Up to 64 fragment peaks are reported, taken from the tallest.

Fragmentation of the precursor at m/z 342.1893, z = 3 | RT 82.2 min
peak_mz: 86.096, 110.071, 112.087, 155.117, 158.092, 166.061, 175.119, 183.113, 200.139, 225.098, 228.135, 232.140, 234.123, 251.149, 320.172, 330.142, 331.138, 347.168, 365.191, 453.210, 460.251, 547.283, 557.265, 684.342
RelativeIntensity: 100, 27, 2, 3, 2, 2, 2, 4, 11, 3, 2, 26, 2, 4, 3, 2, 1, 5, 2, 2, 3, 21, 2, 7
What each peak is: 86.096 = L/I immonium, 110.071 = H immonium, 112.087 = R-NH3 immonium, 158.092 = y1-NH3+, 175.119 = y1+, 200.139 = a2+, 225.098 = internal HS, 228.135 = b2+, 232.140 = y2+, 251.149 = internal LH, 330.142 = y3-NH3+, 347.168 = y3+, 365.191 = internal NLH, 453.210 = internal HSID, 460.251 = y4+, 547.283 = y5+, 684.342 = y6+
Candidate peptides:
  INLHSIDGR	99%
Calculated mass: 1023.5461 Da; Matched intensity: 93%; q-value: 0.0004; From protein: Flagellin B (flaB, Q07911); Protein positions: 307-315; Order not fixed by the main ion series: I1-N2

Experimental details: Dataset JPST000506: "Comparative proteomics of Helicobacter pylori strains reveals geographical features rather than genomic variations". Protein digestion was performed with trypsin.